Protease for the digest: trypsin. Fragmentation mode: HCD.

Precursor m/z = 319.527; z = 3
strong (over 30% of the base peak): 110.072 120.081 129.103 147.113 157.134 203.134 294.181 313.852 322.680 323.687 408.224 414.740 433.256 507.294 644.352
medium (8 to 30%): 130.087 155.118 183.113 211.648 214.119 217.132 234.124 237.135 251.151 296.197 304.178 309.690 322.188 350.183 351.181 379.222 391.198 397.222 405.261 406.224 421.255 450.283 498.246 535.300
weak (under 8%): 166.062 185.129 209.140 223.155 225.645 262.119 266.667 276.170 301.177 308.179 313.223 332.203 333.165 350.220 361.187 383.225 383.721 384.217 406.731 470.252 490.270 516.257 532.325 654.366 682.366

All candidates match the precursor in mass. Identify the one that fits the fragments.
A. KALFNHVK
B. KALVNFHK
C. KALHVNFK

Option C. b and y ion matches: 6 for A, 6 for B and 12 for C.

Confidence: confident
Ion assignments:
* 110.072 = immonium H
* 120.081 = immonium F
* 129.103 = y_1-H2O
* 130.087 = y_1-NH3
* 147.113 = y_1
* 157.134 = int(AL-CO)
* 183.113 = b_2-NH3
* 185.129 = int(AL)
* 209.140 = int(HV-CO)
* 214.119 = int(VN)
* 217.132 = b_4-NH3++
* 223.155 = int(LH-CO)
* 225.645 = b_4++
* 234.124 = int(NF-CO)
* 237.135 = int(HV)
* 251.151 = int(LH)
* 262.119 = int(NF)
* 266.667 = b_5-NH3++
* 276.170 = y_2-H2O
* 294.181 = y_2
* 296.197 = b_3-NH3
* 313.223 = b_3
* 313.852 = prec-NH3+++
* 322.188 = int(ALH)
* 322.680 = y_5++
* 323.687 = b_6-NH3++
* 332.203 = b_6++
* 350.220 = int(LHV)
* 351.181 = int(HVN)
* 361.187 = int(VNF)
* 379.222 = y_6++
* 391.198 = y_3-NH3
* 397.222 = b_7-NH3++
* 406.224 = y_7-NH3++
* 408.224 = y_3
* 414.740 = y_7++
* 421.255 = int(ALHV)
* 433.256 = b_4-NH3
* 450.283 = b_4
* 490.270 = y_4-NH3
* 498.246 = int(HVNF)
* 507.294 = y_4
* 532.325 = b_5-NH3
* 644.352 = y_5